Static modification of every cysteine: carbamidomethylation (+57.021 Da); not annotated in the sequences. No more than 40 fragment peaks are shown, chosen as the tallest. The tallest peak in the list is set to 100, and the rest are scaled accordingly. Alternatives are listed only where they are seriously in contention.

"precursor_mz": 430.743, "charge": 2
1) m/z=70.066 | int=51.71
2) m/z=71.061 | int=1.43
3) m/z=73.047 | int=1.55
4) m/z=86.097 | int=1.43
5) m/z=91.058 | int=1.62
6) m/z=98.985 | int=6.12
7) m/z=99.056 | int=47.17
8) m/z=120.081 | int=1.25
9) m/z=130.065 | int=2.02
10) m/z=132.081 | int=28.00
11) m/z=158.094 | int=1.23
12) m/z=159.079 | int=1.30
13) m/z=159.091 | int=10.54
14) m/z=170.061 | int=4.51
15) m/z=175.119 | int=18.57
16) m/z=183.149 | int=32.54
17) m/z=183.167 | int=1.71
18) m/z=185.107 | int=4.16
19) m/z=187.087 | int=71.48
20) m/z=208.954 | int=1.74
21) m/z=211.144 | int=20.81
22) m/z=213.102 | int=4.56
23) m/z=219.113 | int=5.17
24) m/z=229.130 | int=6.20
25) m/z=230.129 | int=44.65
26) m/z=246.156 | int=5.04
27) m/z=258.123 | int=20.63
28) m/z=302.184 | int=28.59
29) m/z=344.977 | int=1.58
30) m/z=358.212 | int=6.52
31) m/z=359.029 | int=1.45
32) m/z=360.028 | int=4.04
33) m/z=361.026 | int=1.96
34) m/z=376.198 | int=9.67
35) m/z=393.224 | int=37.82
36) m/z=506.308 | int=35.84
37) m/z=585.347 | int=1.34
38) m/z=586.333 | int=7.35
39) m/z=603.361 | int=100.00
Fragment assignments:
603.361 → y5
70.066 → immonium P
230.129 → a2
393.224 → y3
506.308 → y4
183.149 → internal PL-CO
302.184 → y5++
211.144 → internal PL
258.123 → b2
175.119 → y1
159.091 → immonium W
376.198 → y3-NH3
586.333 → y5-NH3
358.212 → internal PLF
229.130 → y2-NH3
219.113 → internal FA
246.156 → y2
86.097 → immonium L/I
120.081 → immonium F
158.094 → y1-NH3
Candidate sequences:
- AWPLFAR - 99%
Share of listed intensity explained: 70% | Bonds covered: 5 of 6 | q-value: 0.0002 | Species: Dreissena polymorpha | Neutral mass: 859.471 Da | Order taken from the database: A1-W2

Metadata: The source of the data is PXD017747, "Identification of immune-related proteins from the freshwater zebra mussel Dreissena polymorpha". Sample origin: Dreissena polymorpha. The enzyme used for digestion was trypsin. MS instrument: Q Exactive HF.